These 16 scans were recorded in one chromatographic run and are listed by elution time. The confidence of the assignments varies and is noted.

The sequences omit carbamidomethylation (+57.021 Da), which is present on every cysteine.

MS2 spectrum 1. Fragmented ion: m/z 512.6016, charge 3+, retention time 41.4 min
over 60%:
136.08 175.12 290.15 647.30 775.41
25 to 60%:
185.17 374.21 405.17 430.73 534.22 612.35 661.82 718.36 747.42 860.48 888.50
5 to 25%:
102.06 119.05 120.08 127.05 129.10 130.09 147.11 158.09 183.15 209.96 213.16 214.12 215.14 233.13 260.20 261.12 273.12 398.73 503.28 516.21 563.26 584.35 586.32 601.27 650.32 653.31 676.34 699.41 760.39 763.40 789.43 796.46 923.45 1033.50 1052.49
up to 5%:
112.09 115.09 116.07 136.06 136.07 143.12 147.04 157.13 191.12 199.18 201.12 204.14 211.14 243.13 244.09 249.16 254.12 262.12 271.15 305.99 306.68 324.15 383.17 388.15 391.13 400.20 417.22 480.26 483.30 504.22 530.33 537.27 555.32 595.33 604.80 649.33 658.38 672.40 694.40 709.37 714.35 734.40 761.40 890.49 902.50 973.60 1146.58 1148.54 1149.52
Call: VINREYILEDDR selected as M+1
Conf.: 99%
What each peak is: imm(E) at 102.06; imm(R-NH3) at 112.09; imm(Y) at 136.08; y1-NH3 at 158.09; y1 at 175.12; a2 at 185.17; b2 at 213.16; int(LE-CO) at 215.14; int(LE) at 243.13; int(NR) at 271.15; y2-NH3 at 273.12; y2 at 290.15; b5++ at 306.68; y5++ at 324.15; y3-NH3 at 388.15; int(NRE) at 400.20; y3 at 405.17; b4 at 483.30; y4-H2O at 516.21; y4 at 534.22; int(NREY) at 563.26; a5 at 584.35; y9++ at 604.80; b5 at 612.35; y5 at 647.30; y10-NH3++ at 653.31; y10++ at 661.82; y11++ at 718.36; a6 at 747.42; y6 at 760.39; b6 at 775.41; b7 at 888.50; y7 at 923.45; y8 at 1052.49

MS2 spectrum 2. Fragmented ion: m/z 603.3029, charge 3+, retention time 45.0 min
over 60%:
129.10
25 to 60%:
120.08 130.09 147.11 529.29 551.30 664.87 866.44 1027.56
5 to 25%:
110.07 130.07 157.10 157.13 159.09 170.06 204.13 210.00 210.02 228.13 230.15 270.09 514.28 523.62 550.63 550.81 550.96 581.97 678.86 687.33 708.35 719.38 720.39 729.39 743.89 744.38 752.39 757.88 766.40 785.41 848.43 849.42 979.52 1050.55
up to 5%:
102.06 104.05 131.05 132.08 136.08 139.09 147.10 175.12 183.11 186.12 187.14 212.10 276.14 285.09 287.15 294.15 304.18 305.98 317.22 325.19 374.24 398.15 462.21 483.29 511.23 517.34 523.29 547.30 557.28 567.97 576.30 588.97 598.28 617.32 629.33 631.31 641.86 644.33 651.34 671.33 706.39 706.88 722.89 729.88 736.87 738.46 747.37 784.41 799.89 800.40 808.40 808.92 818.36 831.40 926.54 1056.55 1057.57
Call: (carb)-DFRPQMSTVRPGVM(ox)K
Conf.: 45%
Competing matches: other [55%]
What each peak is: imm(M) at 104.05; imm(F) at 120.08; y1-H2O at 129.10; y1-NH3 at 130.09; a1 at 131.05; y1 at 147.11; y2-CH4SO at 230.15; y2 at 294.15; b3 at 462.21; y5-CH4SO at 483.29; y5 at 547.30; y14+++ at 550.63; y14+++ isotope at 550.96; b10++ at 631.31; b11-NH3++ at 671.33; b5 at 687.33; b12++ at 708.35; y7-CH4SO at 738.46; b13++ at 757.88; b6 at 818.36; b14++ at 831.40

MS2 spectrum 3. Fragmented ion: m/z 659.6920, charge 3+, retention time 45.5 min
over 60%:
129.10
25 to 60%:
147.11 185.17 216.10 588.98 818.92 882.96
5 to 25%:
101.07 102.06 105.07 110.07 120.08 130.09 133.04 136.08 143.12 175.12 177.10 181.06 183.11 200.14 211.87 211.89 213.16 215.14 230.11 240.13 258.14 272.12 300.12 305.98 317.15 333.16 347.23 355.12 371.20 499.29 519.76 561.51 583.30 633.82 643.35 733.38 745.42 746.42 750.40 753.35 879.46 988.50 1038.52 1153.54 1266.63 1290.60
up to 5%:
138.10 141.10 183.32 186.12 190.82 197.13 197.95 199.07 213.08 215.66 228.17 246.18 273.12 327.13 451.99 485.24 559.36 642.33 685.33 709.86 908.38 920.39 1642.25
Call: LVKGDVVIN(deam)GADRYETVK
Conf.: 90%
What each peak is: imm(E) at 102.06; y1-H2O at 129.10; y1-NH3 at 130.09; imm(Y) at 136.08; y1 at 147.11; a2 at 185.17; b2 at 213.16; y2-H2O at 228.17; y2 at 246.18; int(GDV) at 272.12; y3 at 347.23; y9++ at 519.76; y11++ at 633.82; y15++ at 818.92; y16++ at 882.96; y9 at 1038.52; y10 at 1153.54; y11 at 1266.63

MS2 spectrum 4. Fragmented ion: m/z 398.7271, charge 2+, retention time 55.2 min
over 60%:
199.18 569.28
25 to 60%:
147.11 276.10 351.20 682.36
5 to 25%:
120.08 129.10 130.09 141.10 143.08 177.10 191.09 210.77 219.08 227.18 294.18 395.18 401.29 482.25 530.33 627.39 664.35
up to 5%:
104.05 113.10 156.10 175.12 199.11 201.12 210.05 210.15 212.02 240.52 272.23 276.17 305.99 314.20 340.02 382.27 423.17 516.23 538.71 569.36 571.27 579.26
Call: LLSMGFK selected as M+1
Conf.: 99%
What each peak is: imm(M) at 104.05; imm(F) at 120.08; y1-H2O at 129.10; y1-NH3 at 130.09; y1 at 147.11; int(SM-CO) at 191.09; a2 at 199.18; int(LS) at 201.12; int(SM) at 219.08; b2 at 227.18; int(SMG) at 276.10; y2-H2O at 276.17; y2 at 294.18; y3 at 351.20; int(SMGF) at 423.17; y4 at 482.25; y5 at 569.28; y6-H2O at 664.35; y6 at 682.36

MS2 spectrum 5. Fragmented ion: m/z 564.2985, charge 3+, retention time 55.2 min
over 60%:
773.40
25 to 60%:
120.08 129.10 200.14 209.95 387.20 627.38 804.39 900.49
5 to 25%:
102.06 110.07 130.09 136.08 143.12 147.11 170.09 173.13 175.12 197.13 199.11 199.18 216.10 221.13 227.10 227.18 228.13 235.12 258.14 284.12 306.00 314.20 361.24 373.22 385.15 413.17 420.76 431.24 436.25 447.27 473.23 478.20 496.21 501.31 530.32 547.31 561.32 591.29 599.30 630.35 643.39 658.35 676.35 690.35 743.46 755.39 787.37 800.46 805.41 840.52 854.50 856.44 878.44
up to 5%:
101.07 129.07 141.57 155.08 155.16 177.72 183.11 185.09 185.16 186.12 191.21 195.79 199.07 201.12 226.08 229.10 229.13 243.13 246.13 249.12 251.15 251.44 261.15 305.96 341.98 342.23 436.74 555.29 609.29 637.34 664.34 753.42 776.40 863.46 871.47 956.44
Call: NEPHLVNIPEGETLK selected as M+1
Conf.: 99%
What each peak is: imm(E) at 102.06; imm(H) at 110.07; y1-H2O at 129.10; y1-NH3 at 130.09; y1 at 147.11; a2 at 216.10; b2-H2O at 226.08; int(PEG) at 284.12; y3 at 361.24; y7++ at 387.20; int(PEGE) at 413.17; int(PHLV) at 447.27; b4 at 478.20; y5 at 547.31; int(PHLVN) at 561.32; b5 at 591.29; y6-H2O at 658.35; y6 at 676.35; b6 at 690.35; y7-H2O at 755.39; y7 at 773.40; a7 at 776.40; b7-NH3 at 787.37; b7 at 804.39

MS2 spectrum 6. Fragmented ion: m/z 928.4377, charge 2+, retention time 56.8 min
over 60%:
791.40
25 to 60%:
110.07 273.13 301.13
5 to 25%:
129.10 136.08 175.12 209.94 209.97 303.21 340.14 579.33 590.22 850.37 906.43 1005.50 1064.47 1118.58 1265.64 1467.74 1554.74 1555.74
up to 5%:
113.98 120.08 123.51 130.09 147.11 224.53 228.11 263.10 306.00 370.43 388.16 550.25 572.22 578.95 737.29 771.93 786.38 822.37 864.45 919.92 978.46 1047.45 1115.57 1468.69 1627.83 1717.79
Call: HYSSDFIVDPDFEKR selected as M+1
Conf.: 99%
What each peak is: imm(H) at 110.07; imm(F) at 120.08; imm(Y) at 136.08; y1 at 175.12; int(DF) at 263.10; a2 at 273.13; b2 at 301.13; y2 at 303.21; b3 at 388.16; b5-H2O at 572.22; y4 at 579.33; b5 at 590.22; b6 at 737.29; y6 at 791.40; a7 at 822.37; b7 at 850.37; y7 at 906.43; y8 at 1005.50; b9 at 1064.47; y9 at 1118.58; y10 at 1265.64; y12 at 1467.74; y13 at 1554.74; y13 isotope at 1555.74; y14 at 1717.79

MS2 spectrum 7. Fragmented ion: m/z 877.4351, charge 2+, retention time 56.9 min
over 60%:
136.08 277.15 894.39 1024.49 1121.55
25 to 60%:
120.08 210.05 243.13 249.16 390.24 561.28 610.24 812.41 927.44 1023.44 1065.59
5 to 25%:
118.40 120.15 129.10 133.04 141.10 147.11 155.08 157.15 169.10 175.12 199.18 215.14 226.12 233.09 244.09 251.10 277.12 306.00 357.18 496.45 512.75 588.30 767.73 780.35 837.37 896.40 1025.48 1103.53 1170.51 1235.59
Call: YLLENPPN(deam)TYSNTVK
Conf.: 95%
What each peak is: y1-H2O at 129.10; imm(Y) at 136.08; y1 at 147.11; int(LE-CO) at 215.14; int(YS-H2O) at 233.09; int(LE) at 243.13; int(EN) at 244.09; a2 at 249.16; int(YS) at 251.10; b2 at 277.15; int(LEN) at 357.18; b3 at 390.24; y9++ at 512.75; y10++ at 561.28; y7 at 812.41; y8 at 927.44; y9 at 1024.49; y10-H2O at 1103.53; y10 at 1121.55; y11 at 1235.59

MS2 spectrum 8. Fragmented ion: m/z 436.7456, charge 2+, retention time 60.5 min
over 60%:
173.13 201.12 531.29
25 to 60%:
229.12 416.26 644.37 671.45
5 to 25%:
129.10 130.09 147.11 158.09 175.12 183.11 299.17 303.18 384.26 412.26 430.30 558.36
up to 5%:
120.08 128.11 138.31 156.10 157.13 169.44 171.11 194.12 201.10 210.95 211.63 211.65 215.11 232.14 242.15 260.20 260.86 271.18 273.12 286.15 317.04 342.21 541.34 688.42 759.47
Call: DLIDIAGR
Conf.: 99%
What each peak is: y1-NH3 at 158.09; y1 at 175.12; a2 at 201.12; y2-NH3 at 215.11; b2 at 229.12; y2 at 232.14; int(IAG) at 242.15; y3-NH3 at 286.15; y3 at 303.18; b3 at 342.21; y4 at 416.26; y5 at 531.29; y6 at 644.37

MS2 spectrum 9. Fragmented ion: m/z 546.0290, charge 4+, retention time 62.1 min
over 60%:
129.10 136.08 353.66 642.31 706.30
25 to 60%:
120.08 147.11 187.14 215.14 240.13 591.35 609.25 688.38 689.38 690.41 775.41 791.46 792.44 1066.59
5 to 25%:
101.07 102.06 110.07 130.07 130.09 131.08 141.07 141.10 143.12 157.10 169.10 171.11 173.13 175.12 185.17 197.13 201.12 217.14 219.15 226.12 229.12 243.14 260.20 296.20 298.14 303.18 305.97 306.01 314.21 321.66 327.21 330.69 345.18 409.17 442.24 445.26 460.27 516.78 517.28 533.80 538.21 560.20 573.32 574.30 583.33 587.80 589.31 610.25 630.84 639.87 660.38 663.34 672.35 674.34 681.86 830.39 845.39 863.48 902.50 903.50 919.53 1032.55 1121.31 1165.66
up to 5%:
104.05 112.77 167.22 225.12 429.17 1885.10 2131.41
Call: AVRDFVSKELDTLPAEM(ox)DK selected as M+1
Conf.: 99%
What each peak is: imm(E) at 102.06; imm(M) at 104.05; imm(F) at 120.08; y1-H2O at 129.10; y1-NH3 at 130.09; a2 at 143.12; y1 at 147.11; b2 at 171.11; int(PAE) at 298.14; y6-CH4SO++ at 321.66; b3 at 327.21; y3-CH4SO at 345.18; y6++ at 353.66; y3 at 409.17; b4 at 442.24; b9++ at 516.78; b9++ isotope at 517.28; y4 at 538.21; int(PAEM(ox)D) at 560.20; b10++ at 573.32; b5 at 589.31; y5 at 609.25; b11++ at 630.84; y6-CH4SO at 642.31; a6 at 660.38; b12-H2O++ at 672.35; b6 at 688.38; y6 at 706.30; b7 at 775.41; b8 at 903.50; b9 at 1032.55

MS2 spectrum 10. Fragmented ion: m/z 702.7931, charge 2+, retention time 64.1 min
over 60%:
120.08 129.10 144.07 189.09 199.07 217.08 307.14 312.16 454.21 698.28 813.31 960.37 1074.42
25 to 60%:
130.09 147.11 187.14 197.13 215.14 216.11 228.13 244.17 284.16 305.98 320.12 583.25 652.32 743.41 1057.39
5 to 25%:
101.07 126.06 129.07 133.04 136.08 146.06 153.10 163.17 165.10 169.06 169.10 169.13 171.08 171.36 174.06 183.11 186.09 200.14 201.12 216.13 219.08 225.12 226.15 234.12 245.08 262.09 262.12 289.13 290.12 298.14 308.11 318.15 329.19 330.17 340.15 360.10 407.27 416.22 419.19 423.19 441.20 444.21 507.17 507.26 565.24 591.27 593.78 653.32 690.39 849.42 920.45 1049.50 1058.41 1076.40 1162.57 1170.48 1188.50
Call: DTLNFDDEFCK selected as M+1
Conf.: 99%
What each peak is: imm(F) at 120.08; y1-H2O at 129.10; y1-NH3 at 130.09; imm(C(cam)) at 133.04; y1 at 147.11; int(TL-CO) at 187.14; a2 at 189.09; int(TL-H2O) at 197.13; b2-H2O at 199.07; int(LN-CO) at 200.14; int(TL) at 215.14; b2 at 217.08; int(LN) at 228.13; int(NF-CO) at 234.12; int(DE) at 245.08; int(NF) at 262.12; y2-H2O at 289.13; y2-NH3 at 290.12; y2 at 307.14; int(FC) at 308.11; b3-H2O at 312.16; b3 at 330.17; int(DDE) at 360.10; b4 at 444.21; y3 at 454.21; int(FDDE) at 507.17; y4-H2O at 565.24; y4 at 583.25; y5 at 698.28; y6 at 813.31; y7 at 960.37; y8-NH3 at 1057.39; y8 at 1074.42; y9-NH3 at 1170.48

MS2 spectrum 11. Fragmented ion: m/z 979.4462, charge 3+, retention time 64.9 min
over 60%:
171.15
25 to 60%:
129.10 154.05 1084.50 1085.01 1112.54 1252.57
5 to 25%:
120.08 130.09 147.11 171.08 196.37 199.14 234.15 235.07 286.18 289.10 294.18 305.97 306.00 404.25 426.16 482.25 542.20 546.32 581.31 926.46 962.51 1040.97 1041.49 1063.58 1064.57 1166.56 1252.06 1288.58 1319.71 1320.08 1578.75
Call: VVSM(ox)GDYSTELCGGTHLTNTSQVGMFK selected as M+1
Conf.: 75%
Competing matches: VVSM(ox)GDYSTELCGGTHLTN(deam)TSQVGMFK [10%]; other [15%]
What each peak is, assuming the first: imm(F) at 120.08; y1-H2O at 129.10; y1-NH3 at 130.09; y1 at 147.11; a2 at 171.15; b2 at 199.14; int(SM(ox)) at 235.07; b3 at 286.18; y2 at 294.18; y4 at 482.25; y5 at 581.31; y20++ at 1084.50; y10 at 1112.54; y23++ at 1252.06; y23++ isotope at 1252.57

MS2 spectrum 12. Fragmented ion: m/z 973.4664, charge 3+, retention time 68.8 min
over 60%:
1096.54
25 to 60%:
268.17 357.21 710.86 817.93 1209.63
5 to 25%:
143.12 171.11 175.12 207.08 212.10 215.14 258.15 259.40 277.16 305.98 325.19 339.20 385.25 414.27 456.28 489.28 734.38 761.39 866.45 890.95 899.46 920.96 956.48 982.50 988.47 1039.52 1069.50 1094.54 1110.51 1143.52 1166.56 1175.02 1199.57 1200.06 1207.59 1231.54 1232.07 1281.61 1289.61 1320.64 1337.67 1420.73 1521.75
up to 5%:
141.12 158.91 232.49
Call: VSVAVLEEN(deam)GRSAM(ox)QYTTTEGYEPLR selected as M+1
Conf.: 90%
What each peak is: y1 at 175.12; b3-H2O at 268.17; b4-H2O at 339.20; b4 at 357.21; y3 at 385.25; b5 at 456.28; y6 at 734.38; y17++ at 988.47; y19++ at 1110.51; y10 at 1166.56; y20++ at 1175.02

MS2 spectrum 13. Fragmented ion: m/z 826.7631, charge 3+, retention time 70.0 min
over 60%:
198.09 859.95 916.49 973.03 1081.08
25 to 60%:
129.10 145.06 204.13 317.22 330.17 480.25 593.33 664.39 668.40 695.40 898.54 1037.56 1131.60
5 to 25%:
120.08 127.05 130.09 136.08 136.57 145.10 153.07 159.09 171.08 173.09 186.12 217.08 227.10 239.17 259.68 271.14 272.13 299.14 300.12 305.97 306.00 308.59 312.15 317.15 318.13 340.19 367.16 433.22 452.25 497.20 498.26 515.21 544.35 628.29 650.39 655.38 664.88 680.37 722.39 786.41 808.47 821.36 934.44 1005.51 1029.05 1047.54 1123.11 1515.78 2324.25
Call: GSATSELIFEDCRIPKENLLGK selected as M+1
Conf.: 99%
What each peak is: imm(F) at 120.08; b2-H2O at 127.05; y1-H2O at 129.10; y1-NH3 at 130.09; b2 at 145.06; int(AT-CO) at 145.10; int(AT) at 173.09; y2-H2O at 186.12; b3-H2O at 198.09; y2 at 204.13; int(SE) at 217.08; b4-H2O at 299.14; int(TSE-H2O) at 300.12; int(SEL-H2O) at 312.15; b4 at 317.15; y3 at 317.22; int(TSE) at 318.13; int(SEL) at 330.17; b6-H2O at 515.21; y5 at 544.35; b7-H2O at 628.29; y6-H2O at 655.38; y11++ at 664.39; y13++ at 786.41; y14++ at 859.95; y8 at 898.54; y15++ at 916.49; y16++ at 973.03; y17-NH3++ at 1029.05; y17++ at 1037.56; y18++ at 1081.08; y19++ at 1131.60

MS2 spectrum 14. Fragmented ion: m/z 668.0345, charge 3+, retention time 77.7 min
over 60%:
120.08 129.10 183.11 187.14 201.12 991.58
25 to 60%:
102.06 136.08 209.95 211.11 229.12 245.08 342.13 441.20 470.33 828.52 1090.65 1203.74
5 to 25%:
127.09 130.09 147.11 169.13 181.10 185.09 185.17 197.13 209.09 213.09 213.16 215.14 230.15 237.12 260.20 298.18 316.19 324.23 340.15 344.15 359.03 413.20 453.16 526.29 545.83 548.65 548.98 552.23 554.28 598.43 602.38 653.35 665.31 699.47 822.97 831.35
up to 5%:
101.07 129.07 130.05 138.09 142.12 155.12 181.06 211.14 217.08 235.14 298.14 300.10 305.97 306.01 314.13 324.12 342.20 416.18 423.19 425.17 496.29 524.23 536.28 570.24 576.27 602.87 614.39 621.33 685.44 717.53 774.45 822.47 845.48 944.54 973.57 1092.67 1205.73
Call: EVEPDEVIVYETKPLLK selected as M+1
Conf.: 99%
What each peak is: a1 at 102.06; y1-H2O at 129.10; y1-NH3 at 130.09; imm(Y) at 136.08; y1 at 147.11; int(PD-CO) at 185.09; int(VI-CO) at 185.17; y3++ at 187.14; a2 at 201.12; b2-H2O at 211.11; int(PL) at 211.14; int(PD) at 213.09; int(VI) at 213.16; int(DE-CO) at 217.08; b2 at 229.12; int(TK) at 230.15; int(DE) at 245.08; y2 at 260.20; int(EPD-H2O) at 324.12; int(PLL) at 324.23; b3-H2O at 340.15; int(EPD) at 342.13; int(EVI) at 342.20; int(DEV) at 344.15; int(VEPD) at 441.20; y4 at 470.33; y8++ at 496.29; y9++ at 545.83; y14+++ at 548.65; y14+++ isotope at 548.98; b5-H2O at 552.23; int(PDEVI) at 554.28; b5 at 570.24; y5 at 598.43; y10++ at 602.38; int(PDEVIV) at 653.35; y6 at 699.47; y14++ at 822.47; y14++ isotope at 822.97; y7 at 828.52; y8-H2O at 973.57; y8 at 991.58; y9 at 1090.65; y10 at 1203.74

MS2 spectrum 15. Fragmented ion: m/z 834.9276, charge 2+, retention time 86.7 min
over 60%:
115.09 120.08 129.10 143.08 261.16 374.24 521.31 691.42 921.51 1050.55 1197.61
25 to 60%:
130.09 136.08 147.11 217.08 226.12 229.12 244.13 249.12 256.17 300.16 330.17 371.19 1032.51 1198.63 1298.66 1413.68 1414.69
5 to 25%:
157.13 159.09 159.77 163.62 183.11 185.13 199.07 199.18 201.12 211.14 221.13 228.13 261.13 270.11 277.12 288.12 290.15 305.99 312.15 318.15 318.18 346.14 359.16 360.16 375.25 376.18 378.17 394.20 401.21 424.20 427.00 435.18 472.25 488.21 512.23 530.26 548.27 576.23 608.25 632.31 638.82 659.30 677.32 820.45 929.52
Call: AALDTFETEGLFLNK
Conf.: 99%
What each peak is: a2 at 115.09; imm(F) at 120.08; y1-H2O at 129.10; y1-NH3 at 130.09; b2 at 143.08; y1 at 147.11; int(AL-CO) at 157.13; int(AL) at 185.13; int(DT-H2O) at 199.07; int(LD-CO) at 201.12; int(DT) at 217.08; int(TF-CO) at 221.13; int(LN) at 228.13; int(LD) at 229.12; y2-NH3 at 244.13; int(TF) at 249.12; b3 at 256.17; y2 at 261.16; int(TEG-H2O) at 270.11; int(FE) at 277.12; int(TEG) at 288.12; int(ALD) at 300.16; int(LDT-H2O) at 312.15; int(GLF) at 318.18; int(LDT) at 330.17; int(TFE-H2O) at 360.16; b4 at 371.19; y3 at 374.24; int(TFE) at 378.17; y4 at 521.31; y6 at 691.42; y7 at 820.45; y8 at 921.51; y9 at 1050.55; y10 at 1197.61; y11 at 1298.66

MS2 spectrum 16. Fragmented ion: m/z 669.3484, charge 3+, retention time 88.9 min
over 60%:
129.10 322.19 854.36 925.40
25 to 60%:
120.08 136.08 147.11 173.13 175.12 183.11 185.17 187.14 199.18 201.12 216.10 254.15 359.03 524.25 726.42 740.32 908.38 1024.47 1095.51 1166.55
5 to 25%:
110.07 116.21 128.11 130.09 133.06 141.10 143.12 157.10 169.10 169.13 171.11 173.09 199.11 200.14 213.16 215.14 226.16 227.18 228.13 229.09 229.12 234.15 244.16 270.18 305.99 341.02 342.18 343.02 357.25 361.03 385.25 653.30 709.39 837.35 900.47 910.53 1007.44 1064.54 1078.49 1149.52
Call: VTALINNLAAVANSESDFR selected as M+1
Conf.: 99%
What each peak is: imm(F) at 120.08; int(AV-CO) at 143.12; int(AV) at 171.11; int(TA) at 173.09; a2 at 173.13; y1 at 175.12; b2-H2O at 183.11; int(LI-CO) at 199.18; int(IN-CO) at 200.14; b2 at 201.12; int(LI) at 227.18; int(IN) at 228.13; int(NN) at 229.09; a3 at 244.16; b3-H2O at 254.15; y2 at 322.19; int(INN) at 342.18; a4 at 357.25; b4 at 385.25; y4 at 524.25; y5 at 653.30; b7-NH3 at 709.39; b7 at 726.42; y6 at 740.32; y7-NH3 at 837.35; y7 at 854.36; y8-NH3 at 908.38; b9 at 910.53; y8 at 925.40; y9-NH3 at 1007.44; y9 at 1024.47; y10-NH3 at 1078.49; y10 at 1095.51; y11-NH3 at 1149.52; y11 at 1166.55

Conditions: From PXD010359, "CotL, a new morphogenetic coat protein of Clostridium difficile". Source species: Clostridioides difficile 630. Experimental condition: strain: 630; material: spores; extract: total spore proteins, urea 8 M. Protease: trypsin. The measurements used Q Exactive HF as the mass spectrometer and HCD for fragmentation.